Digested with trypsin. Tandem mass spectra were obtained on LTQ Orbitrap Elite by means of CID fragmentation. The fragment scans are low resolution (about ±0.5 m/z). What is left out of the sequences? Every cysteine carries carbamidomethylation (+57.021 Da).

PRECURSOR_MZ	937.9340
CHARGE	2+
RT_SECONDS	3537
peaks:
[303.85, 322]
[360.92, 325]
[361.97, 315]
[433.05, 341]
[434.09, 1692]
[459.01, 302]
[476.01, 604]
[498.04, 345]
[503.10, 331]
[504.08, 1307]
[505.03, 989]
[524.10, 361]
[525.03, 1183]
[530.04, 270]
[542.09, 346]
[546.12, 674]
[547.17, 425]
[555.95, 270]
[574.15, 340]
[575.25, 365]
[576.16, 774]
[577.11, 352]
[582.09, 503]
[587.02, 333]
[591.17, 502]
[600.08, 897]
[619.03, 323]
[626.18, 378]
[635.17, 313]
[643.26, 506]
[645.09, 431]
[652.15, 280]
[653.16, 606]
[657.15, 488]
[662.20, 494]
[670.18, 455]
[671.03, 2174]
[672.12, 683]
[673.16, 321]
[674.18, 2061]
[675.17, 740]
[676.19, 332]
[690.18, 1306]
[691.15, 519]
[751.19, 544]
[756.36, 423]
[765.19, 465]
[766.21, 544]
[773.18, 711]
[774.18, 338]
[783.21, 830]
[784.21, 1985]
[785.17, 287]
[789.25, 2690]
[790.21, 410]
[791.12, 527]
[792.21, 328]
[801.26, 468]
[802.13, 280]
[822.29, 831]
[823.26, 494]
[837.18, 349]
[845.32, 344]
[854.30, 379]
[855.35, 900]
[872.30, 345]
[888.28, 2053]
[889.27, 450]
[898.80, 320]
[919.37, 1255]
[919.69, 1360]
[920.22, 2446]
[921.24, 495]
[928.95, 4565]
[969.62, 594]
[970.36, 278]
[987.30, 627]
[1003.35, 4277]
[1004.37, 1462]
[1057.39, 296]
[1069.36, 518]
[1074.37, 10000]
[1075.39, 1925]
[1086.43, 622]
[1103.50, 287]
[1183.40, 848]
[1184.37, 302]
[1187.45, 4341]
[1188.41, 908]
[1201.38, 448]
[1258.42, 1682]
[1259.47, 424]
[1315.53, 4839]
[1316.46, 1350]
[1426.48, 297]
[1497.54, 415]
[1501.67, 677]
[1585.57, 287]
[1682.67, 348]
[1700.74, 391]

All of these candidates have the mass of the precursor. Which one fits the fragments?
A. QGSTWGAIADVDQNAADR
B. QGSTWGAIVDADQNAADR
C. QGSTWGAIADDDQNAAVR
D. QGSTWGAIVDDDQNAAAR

A (QGSTWGAIADVDQNAADR). The matched b and y ions number 20 for A, 17 for B, 16 for C and 10 for D.

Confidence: 99%
Explained peaks: y5 (546.12), y6 (674.18), y7 (789.25), y8 (888.28), y9 (1003.35), y10 (1074.37), y11 (1187.45), y12 (1258.42), y13 (1315.53), y14 (1501.67), y16(2+) (845.32), b8 (801.26), b9 (872.30), b10 (987.30), b11 (1086.43), b12 (1201.38), b17 (1700.74), y6-NH3 (657.15), y10-NH3 (1057.39), b5-H2O (542.09), b6-NH3 (600.08), b7-H2O (670.18), b7-NH3 (671.03), b8-H2O (783.21), b8-NH3 (784.21), b9-H2O (854.30), b9-NH3 (855.35), b10-NH3 (970.36), b11-NH3 (1069.36), b12-H2O (1183.40), b14-NH3 (1426.48), b15-NH3 (1497.54), b17-H2O (1682.67), precursor-H2O(2+) (928.95), b7-NH3 M+1 (672.12), y6 M+1 (675.17), b8-NH3 M+1 (785.17), y7 M+1 (790.21), b8 M+1 (802.13), y8 M+1 (889.27), y9 M+1 (1004.37), y10 M+1 (1075.39), y11 M+1 (1188.41), y12 M+1 (1259.47), y13 M+1 (1316.46)